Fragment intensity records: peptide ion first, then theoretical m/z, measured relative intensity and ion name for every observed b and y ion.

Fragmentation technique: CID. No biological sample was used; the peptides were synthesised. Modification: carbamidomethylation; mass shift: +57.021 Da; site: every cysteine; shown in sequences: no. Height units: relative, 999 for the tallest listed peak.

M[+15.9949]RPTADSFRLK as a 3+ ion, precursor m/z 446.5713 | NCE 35
130.602:14 (y_2++),
147.113:29 (y_1),
251.626:14 (b_4++),
260.197:14 (y_2),
282.187:43 (y_4++),
287.144:29 (b_5++),
304.144:43 (b_2),
325.703:999 (y_5++),
344.658:58 (b_6++),
383.216:159 (y_6++),
388.174:58 (b_7++),
416.298:174 (y_3),
418.735:145 (y_7++),
502.244:72 (b_4),
517.785:58 (y_9++),
539.759:87 (b_9++),
563.366:145 (y_4),
573.281:145 (b_5),
596.301:275 (b_10++),
650.398:145 (y_5),
688.308:362 (b_6),
765.425:87 (y_6),
775.340:29 (b_7)

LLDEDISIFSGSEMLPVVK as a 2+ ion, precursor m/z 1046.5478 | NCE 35
342.202:10 (b_3),
442.302:500 (y_4),
471.245:20 (b_4),
555.386:100 (y_5),
586.272:80 (b_5),
653.857:30 (y_12++),
686.427:90 (y_6),
699.356:110 (b_6),
786.388:80 (b_7),
815.470:120 (y_7),
899.472:150 (b_8),
902.502:160 (y_8),
933.464:50 (y_17++),
959.523:350 (y_9),
1133.573:70 (b_10),
1190.594:40 (b_11),
1193.623:999 (y_11),
1277.626:50 (b_12),
1306.708:180 (y_12),
1393.740:490 (y_13),
1406.669:50 (b_13),
1506.824:80 (y_14),
1537.709:90 (b_14),
1621.851:30 (y_15),
1650.793:480 (b_15),
1846.914:60 (b_17),
1945.983:80 (b_18)

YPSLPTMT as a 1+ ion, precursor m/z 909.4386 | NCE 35
348.155:30 (b_3),
449.206:999 (y_4),
461.239:190 (b_4),
558.292:30 (b_5),
562.291:160 (y_5),
649.323:20 (y_6),
659.340:140 (b_6),
746.375:120 (y_7),
790.380:769 (b_7)

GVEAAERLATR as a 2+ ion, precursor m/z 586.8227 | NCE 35
175.119:130 (y_1),
276.167:70 (y_2),
286.140:90 (b_3),
308.698:340 (y_5++),
347.204:130 (y_3),
357.177:50 (b_4),
373.219:20 (y_6++),
408.738:30 (y_7++),
413.725:60 (b_8++),
428.214:60 (b_5),
444.257:999 (y_8++),
449.243:10 (b_9++),
460.288:290 (y_4),
499.767:40 (b_10++),
508.778:160 (y_9++),
557.257:110 (b_6),
558.312:270 (y_10++),
616.389:120 (y_5),
713.358:150 (b_7),
745.432:40 (y_6),
816.469:40 (y_7),
826.442:100 (b_8),
887.506:20 (y_8),
897.479:180 (b_9),
998.527:320 (b_10),
1016.548:140 (y_9)

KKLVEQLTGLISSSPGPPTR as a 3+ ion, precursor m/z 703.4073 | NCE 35
235.640:20 (y_4++),
312.677:100 (y_6++),
356.193:20 (y_7++),
373.219:20 (y_3),
443.225:20 (y_9++),
469.350:30 (b_4),
470.272:120 (y_4),
470.795:40 (b_8++),
499.767:50 (y_10++),
527.294:110 (y_5),
556.309:320 (y_11++),
598.392:120 (b_5),
612.390:899 (b_11++),
624.346:909 (y_6),
635.344:30 (y_13++),
655.906:260 (b_12++),
691.886:569 (y_14++),
711.378:220 (y_7),
726.451:60 (b_6),
742.938:999 (b_14++),
755.915:30 (y_15++),
791.464:70 (b_15++),
798.410:280 (y_8),
819.975:120 (b_16++),
820.436:100 (y_16++),
839.535:50 (b_7),
868.501:40 (b_17++),
885.442:599 (y_9),
917.028:20 (b_18++),
926.512:40 (y_18++),
940.583:40 (b_8),
967.552:60 (b_19++),
990.560:80 (y_19++),
997.604:30 (b_9),
998.527:170 (y_10),
1110.688:70 (b_10),
1111.611:50 (y_11),
1168.632:20 (y_12),
1223.772:30 (b_11),
1484.868:30 (b_14)

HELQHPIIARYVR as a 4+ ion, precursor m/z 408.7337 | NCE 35
175.119:20 (y_1),
267.109:40 (b_2),
323.159:200 (b_5++),
329.875:999 (y_8+++),
332.698:20 (y_5++),
371.685:10 (b_6++),
375.561:80 (y_9+++),
380.193:20 (b_3),
389.240:250 (y_6++),
399.228:20 (b_10+++),
437.251:10 (y_3),
445.782:180 (y_7++),
455.942:90 (y_11+++),
484.769:20 (b_8++),
494.309:869 (y_8++),
498.956:110 (y_12+++),
508.251:230 (b_4),
520.288:10 (b_9++),
562.838:100 (y_9++),
626.867:40 (y_10++),
645.310:160 (b_5)

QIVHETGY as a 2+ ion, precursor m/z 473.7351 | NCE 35
182.081:390 (y_1),
239.103:330 (y_2),
242.150:430 (b_2),
340.150:110 (y_3),
341.218:100 (b_3),
354.687:20 (b_6++),
383.198:120 (b_7++),
606.252:180 (y_5),
607.320:220 (b_5),
705.320:999 (y_6),
708.367:500 (b_6),
765.389:539 (b_7)

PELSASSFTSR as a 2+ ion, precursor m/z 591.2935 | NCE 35
227.103:539 (b_2),
262.151:30 (y_2),
340.187:310 (b_3),
363.199:70 (y_3),
427.219:100 (b_4),
478.246:20 (y_9++),
498.256:120 (b_5),
510.267:110 (y_4),
542.767:10 (y_10++),
597.299:150 (y_5),
672.320:20 (b_7),
684.331:629 (y_6),
755.368:440 (y_7),
819.388:10 (b_8),
842.400:899 (y_8),
920.436:10 (b_9),
955.484:999 (y_9),
1084.527:120 (y_10)